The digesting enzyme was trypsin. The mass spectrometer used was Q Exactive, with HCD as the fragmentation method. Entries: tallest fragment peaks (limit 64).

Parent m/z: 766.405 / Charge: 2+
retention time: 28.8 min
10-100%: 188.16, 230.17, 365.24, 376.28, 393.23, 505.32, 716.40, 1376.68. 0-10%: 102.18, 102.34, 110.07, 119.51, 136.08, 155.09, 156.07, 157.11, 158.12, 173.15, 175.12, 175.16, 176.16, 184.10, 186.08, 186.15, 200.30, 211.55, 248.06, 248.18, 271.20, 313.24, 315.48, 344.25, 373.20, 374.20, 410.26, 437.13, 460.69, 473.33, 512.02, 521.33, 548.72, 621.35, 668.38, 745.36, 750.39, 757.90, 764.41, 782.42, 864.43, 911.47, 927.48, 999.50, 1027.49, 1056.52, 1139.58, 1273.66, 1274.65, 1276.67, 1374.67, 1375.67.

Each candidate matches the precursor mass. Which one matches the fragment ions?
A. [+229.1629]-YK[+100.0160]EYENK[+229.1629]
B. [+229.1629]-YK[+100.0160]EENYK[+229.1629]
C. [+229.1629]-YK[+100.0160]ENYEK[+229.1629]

C, which is [+229.1629]-YK[+100.0160]ENYEK[+229.1629]. A count of matched b and y ions gives 7 for A, 7 for B and 11 for C.

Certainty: high, 90%
What each peak is: y1 = 376.28; y2 = 505.32; y3 = 668.38; y4 = 782.42; y5 = 911.47; y6 = 1139.58; b1 = 393.23; b2 = 621.35; b3 = 750.39; b4 = 864.43; b5 = 1027.49; y4-H2O = 764.41; a1 = 365.24; a5 = 999.50; p-NH3++ = 757.90; immonium Y = 136.08; whole tag = 230.17